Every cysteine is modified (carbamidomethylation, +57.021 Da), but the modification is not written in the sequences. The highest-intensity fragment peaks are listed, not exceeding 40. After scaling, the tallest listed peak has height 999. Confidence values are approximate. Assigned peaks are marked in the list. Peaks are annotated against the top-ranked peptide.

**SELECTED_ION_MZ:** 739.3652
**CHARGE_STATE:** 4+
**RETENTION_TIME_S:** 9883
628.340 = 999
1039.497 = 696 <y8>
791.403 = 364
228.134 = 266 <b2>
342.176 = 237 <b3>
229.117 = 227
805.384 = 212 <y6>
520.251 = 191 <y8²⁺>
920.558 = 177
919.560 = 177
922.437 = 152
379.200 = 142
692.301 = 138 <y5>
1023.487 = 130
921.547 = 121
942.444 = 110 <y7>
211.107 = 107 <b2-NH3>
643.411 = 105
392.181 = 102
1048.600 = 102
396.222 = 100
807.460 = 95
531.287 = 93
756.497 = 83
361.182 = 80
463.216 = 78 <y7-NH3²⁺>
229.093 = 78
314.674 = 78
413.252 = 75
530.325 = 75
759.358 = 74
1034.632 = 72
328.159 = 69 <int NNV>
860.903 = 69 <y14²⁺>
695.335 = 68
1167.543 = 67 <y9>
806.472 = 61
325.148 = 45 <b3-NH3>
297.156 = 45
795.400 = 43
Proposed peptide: LNNVLDELSHVFATSFQPHIEECVR
Reliability: strong
Elemental formula: C130H200N36O41S | Monoisotopic mass: 2953.4392 Da | Mass error: -2.6 ppm | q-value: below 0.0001 | Protein: Protein unc-13 homolog A (Unc13a, Q4KUS2) | Protein positions: 1302-1326 | Organism: Mus musculus | Residues the ladder does not order: L1-N2, V4-V11, F12-F16, E21-R25
Probable co-eluting peptide: DLYANTVLSGGTTMYPGIADR (3+, m/z 739.03): 229.117: b2, 361.182: y3, 392.181: b3, 531.287: y5, 628.340: y6, 791.403: y7, 922.437: y8, 1023.487: y9

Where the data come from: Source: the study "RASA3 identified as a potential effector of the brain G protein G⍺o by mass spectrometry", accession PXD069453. The origin of the sample is Mus musculus. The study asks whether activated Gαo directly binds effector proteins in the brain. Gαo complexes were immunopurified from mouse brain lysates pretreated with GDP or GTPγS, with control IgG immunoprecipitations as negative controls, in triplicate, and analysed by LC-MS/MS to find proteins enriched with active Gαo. Sample conditions: material: whole brain lysate immunoprecipitate; treatment: anti-Gαo IP, GTPγS; dose: 100 µM nucleotide; extract: gel plug in-gel tryptic digest. Peptides were produced with trypsin as the protease. The instrument used was Q Exactive Plus.